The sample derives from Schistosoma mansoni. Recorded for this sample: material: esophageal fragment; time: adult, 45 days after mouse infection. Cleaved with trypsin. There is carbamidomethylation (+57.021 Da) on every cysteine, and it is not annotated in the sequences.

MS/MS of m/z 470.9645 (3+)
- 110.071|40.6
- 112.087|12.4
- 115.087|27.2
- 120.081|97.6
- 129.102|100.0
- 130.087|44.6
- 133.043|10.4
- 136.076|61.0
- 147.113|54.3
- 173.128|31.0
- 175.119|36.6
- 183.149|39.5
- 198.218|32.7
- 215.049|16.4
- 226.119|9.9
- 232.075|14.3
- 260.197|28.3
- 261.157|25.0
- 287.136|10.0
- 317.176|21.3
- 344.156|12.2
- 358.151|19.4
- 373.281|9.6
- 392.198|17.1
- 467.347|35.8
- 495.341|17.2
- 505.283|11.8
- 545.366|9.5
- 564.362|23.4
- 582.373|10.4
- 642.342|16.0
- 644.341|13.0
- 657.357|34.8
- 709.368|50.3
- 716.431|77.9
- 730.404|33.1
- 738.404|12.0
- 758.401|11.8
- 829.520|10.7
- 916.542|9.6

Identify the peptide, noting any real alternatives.
RKPISLGNTAILK
Probability correct: 99%

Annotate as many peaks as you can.
y1 at 147.113; y2 at 260.197; y3 at 373.281; y5 at 545.366; y7 at 716.431; y8 at 829.520; y9 at 916.542; b4 at 495.341; b5 at 582.373; y1-H2O at 129.102; y1-NH3 at 130.087; b5-H2O at 564.362; a4 at 467.347; internal-NTA at 287.136; internal-GNTA at 344.156; R-NH3 immonium at 112.087

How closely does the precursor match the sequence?
Since the calculated m/z is 470.9646, the error works out to -0.1 ppm.